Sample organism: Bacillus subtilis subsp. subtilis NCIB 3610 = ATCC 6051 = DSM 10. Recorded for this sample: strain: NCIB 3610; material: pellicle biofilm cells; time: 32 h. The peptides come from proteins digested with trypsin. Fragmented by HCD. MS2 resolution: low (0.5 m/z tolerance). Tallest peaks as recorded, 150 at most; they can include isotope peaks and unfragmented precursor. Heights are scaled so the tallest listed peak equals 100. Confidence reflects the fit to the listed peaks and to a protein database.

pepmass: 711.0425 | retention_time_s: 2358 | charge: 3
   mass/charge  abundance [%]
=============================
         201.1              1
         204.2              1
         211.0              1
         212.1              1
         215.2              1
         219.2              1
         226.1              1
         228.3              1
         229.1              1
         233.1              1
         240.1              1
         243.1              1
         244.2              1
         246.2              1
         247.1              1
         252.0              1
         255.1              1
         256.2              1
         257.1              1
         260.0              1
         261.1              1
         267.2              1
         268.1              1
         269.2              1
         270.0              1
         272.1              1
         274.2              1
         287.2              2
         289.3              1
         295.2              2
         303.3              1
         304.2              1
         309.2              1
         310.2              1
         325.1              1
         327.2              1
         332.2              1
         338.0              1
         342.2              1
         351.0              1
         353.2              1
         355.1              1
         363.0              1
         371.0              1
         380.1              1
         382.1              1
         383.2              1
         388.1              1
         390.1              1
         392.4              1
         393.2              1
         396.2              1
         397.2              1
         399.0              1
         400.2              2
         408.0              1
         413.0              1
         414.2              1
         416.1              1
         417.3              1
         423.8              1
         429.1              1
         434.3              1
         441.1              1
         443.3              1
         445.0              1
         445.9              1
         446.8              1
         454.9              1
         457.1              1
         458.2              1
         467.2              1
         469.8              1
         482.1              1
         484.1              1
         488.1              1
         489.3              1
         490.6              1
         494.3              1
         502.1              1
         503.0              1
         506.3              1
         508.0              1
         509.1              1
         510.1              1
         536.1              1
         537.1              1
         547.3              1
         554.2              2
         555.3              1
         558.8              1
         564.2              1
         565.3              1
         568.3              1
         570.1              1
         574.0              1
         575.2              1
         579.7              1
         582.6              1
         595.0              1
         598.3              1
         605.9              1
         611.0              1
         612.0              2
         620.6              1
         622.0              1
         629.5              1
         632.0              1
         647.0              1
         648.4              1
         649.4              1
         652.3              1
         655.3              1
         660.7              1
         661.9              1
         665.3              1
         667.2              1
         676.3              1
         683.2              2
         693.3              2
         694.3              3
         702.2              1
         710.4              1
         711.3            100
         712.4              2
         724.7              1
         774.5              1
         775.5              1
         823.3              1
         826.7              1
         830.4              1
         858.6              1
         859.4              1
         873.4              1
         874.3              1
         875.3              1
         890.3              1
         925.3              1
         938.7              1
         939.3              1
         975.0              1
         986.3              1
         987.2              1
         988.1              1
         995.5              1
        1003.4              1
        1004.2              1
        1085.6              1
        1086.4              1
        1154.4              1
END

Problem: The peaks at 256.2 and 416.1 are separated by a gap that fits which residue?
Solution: Subtraction gives 159.9, which matches the residue mass of cysteine (C) with carbamidomethylation (160.0).

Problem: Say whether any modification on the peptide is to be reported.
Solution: Yes, carbamidomethylation on C4.

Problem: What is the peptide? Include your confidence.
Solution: AALC(cam)GPNPQHVIVYGPPGVGK
Estimated confidence: very strong, 99%

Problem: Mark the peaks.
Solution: 256.2 is b3 | 303.3 is y3 | 416.1 is b4 | 457.1 is y5 | 554.2 is y6 | 570.1 is b6 | 612.0 is y12^2 | 724.7 is y14^2 | 774.5 is y8 | 775.5 is y8 M+1 | 858.6 is y17^2 | 873.4 is y9 | 938.7 is y18^2 | 1085.6 is y11

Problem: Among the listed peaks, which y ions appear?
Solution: y3, y5, y6, y8, y9, y11, y12, y14, y17 and y18.

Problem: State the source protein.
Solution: Lon protease 2 (lon2, P42425), residues 83 to 103.